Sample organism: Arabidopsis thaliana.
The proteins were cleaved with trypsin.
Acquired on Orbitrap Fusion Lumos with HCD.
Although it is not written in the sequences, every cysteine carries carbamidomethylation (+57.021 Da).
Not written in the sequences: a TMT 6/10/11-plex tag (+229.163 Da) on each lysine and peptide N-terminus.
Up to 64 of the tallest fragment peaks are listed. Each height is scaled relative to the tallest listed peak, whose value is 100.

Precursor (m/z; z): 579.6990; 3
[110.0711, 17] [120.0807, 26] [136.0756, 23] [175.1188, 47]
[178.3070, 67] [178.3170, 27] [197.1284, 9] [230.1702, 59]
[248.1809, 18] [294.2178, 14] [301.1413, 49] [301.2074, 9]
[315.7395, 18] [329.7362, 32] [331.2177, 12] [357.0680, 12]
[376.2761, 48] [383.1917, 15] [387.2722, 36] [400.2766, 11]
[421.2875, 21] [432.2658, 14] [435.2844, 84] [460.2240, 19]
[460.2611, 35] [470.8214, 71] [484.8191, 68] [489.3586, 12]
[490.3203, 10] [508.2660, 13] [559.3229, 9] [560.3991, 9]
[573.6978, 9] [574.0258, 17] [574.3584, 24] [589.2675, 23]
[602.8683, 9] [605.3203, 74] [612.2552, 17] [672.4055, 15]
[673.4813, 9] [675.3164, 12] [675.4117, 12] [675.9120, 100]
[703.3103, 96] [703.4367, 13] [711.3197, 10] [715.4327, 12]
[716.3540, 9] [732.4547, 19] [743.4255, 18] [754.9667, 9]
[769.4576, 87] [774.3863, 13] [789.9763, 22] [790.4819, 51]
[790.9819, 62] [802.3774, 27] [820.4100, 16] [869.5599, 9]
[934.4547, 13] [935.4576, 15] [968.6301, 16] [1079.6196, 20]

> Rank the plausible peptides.
- KAPNVPLGDIVR [0.99]

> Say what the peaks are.
675.91 b9++
769.46 y7
435.28 b4++
484.82 b5++
230.17 intact tag
175.12 y1
387.27 y3
329.74 b2++
574.36 precursor-NH3+++ isotope
1079.62 y10
732.45 b10++
574.03 precursor-NH3+++
968.63 b5
383.19 int. PLGD
672.41 y6
294.22 b1++
559.32 y5
869.56 b4
573.70 precursor-H2O+++

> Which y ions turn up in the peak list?
y1, y3, y5, y6, y7 and y10.

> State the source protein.
Calcium-dependent protein kinase 10 (CPK10, Q9M9V8), residues 326 to 337; number of other genes with the same peptide: 4.